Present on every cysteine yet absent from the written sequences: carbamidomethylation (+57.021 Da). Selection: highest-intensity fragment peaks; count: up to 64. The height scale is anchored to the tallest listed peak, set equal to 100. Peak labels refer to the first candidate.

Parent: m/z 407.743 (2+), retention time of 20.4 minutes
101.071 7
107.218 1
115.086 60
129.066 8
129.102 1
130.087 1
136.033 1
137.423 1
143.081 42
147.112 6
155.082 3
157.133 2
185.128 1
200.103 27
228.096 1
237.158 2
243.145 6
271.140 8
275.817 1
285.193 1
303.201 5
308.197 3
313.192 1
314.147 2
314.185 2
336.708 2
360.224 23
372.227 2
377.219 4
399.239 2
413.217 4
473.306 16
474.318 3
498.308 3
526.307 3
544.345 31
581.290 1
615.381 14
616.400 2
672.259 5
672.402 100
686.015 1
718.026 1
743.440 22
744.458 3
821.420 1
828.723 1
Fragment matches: y1 147.112, y3 303.201, y4 360.224, y5 473.306, y5^2+ 237.158, y6 544.345, y7 615.381, y7^2+ 308.197, y8 672.402, y8^2+ 336.708, y9 743.440, y9^2+ 372.227, b2 143.081, b3 200.103, b4 271.140, y1-H2O 129.102, y1-NH3 130.087, y3-H2O 285.193, a2 115.086, a4 243.145, int(AG-CO) 101.071, int(AG) 129.066, int(AI-CO) 157.133, int(AI) 185.128
Candidate sequences: {"AAGAAIGGVK": 0.99}
PTMs: none
Protein: Smoothelin-like protein 1 (SMTNL1, A8MU46)
Species: Homo sapiens
Measured neutral mass: 813.471 Da

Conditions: The sample is from Homo sapiens. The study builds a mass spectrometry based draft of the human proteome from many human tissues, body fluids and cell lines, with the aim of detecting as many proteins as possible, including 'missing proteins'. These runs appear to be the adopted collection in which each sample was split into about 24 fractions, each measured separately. The proteins were cleaved with trypsin. Spectra were acquired by HCD fragmentation.